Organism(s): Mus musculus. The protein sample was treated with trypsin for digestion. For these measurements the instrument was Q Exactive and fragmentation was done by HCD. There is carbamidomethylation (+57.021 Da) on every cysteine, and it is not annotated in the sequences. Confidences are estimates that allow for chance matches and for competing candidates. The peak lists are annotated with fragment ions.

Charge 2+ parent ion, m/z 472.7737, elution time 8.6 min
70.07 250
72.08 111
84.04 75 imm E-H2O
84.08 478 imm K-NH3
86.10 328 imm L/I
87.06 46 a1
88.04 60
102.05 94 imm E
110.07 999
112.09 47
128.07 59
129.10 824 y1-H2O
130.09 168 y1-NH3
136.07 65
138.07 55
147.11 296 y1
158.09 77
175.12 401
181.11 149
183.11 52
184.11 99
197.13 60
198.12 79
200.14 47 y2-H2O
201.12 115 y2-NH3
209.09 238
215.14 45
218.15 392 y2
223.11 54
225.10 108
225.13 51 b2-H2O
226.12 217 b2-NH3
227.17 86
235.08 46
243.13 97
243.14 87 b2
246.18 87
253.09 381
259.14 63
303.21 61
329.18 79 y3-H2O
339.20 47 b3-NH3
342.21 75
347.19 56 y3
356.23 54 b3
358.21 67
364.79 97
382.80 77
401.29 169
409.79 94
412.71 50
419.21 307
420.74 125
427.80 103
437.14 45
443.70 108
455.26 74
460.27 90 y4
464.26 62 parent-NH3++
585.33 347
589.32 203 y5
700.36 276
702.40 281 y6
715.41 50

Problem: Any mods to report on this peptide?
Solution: Yes, list deamidation on Q4.

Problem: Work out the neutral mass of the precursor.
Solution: 943.533 Da, the result of (m/z minus 1.00728) times 2.

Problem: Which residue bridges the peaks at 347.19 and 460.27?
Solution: Difference 113.08, in line with leucine or isoleucine (L/I) (residue mass 113.08).

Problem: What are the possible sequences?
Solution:
1. NKIQ(deam)LEAK: 99%

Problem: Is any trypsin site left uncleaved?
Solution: Missed after K2; count 1.

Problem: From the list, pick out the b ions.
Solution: b2 and b3.